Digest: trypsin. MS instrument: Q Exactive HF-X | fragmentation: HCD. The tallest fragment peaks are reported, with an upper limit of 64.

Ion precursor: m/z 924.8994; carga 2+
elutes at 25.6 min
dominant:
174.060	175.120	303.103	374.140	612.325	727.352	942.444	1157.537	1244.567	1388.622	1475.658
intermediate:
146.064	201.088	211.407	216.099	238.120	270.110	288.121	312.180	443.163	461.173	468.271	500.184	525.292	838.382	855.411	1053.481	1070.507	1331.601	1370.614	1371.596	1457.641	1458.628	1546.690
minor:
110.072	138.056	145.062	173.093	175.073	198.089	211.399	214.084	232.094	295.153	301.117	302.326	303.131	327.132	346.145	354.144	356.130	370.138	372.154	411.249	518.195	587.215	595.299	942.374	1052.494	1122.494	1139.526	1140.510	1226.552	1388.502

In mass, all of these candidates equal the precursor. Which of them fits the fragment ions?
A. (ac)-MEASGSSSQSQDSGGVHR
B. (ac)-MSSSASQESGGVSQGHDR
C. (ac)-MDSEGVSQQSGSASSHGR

Option A, (ac)-MEASGSSSQSQDSGGVHR. b and y ions with a match: 21 for A, 4 for B and 3 for C.

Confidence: 0.99
Peak identities: 110.072 immonium H | 145.062 internal SG | 146.064 a1 | 173.093 internal EA-CO | 174.060 b1 | 175.073 internal SS | 175.120 y1 | 198.089 internal SQ-H2O | 201.088 internal EA | 214.084 internal SGS-H2O | 216.099 internal SQ | 232.094 internal SGS | 270.110 internal EAS-H2O | 288.121 internal EAS | 295.153 y2-NH3 | 303.103 b2 | 303.131 internal SSQ | 312.180 y2 | 346.145 a3 | 356.130 b3-H2O | 374.140 b3 | 411.249 y3 | 443.163 b4-H2O | 461.173 b4 | 468.271 y4 | 500.184 b5-H2O | 518.195 b5 | 525.292 y5 | 587.215 b6-H2O | 595.299 y6-NH3 | 612.325 y6 | 727.352 y7 | 855.411 y8 | 942.444 y9 | 1052.494 y10-H2O | 1053.481 y10-NH3 | 1070.507 y10 | 1139.526 y11-H2O | 1140.510 y11-NH3 | 1157.537 y11 | 1226.552 y12-H2O | 1244.567 y12 | 1331.601 y13 | 1370.614 y14-H2O | 1371.596 y14-NH3 | 1388.622 y14 | 1457.641 y15-H2O | 1458.628 y15-NH3 | 1475.658 y15 | 1546.690 y16